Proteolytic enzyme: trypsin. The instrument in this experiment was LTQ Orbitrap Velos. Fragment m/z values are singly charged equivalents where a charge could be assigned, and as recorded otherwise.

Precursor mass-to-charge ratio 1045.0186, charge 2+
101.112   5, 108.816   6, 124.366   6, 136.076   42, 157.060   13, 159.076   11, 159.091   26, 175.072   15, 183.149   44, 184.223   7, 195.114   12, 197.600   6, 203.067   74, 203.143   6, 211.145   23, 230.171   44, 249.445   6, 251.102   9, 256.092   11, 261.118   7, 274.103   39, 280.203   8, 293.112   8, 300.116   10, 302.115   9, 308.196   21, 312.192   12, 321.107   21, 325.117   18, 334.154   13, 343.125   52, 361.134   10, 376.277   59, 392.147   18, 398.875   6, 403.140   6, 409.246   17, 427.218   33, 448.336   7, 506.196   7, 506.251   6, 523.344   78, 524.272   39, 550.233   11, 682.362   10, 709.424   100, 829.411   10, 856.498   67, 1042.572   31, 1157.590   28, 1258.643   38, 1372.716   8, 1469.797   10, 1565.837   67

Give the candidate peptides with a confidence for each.
SDASYPPITDWFWFK[TMT6plex]
Chance of being right: 99%
Other contenders: none in contention

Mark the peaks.
immonium Y = 136.076; int. AS = 159.076; immonium W = 159.091; a2 = 175.072; int. PI-CO = 183.149; int. PP = 195.114; b2 = 203.067; int. PI = 211.145; tag ion = 230.171; int. SY = 251.102; b3-H2O = 256.092; b3 = 274.103; int. DW = 302.115; int. PPI = 308.196; int. PIT = 312.192; int. WF = 334.154; b4-H2O = 343.125; b4 = 361.134; y1 = 376.277; int. PPIT = 409.246; int. PITD = 427.218; y2 = 523.344; int. PPITD = 524.272; int. TDWF = 550.233; y3 = 709.424; y4 = 856.498; y5 = 1042.572; y6 = 1157.590; y7 = 1258.643; y10 = 1565.837

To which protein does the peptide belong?
Basigin (Bsg, P18572), residues 244 to 258.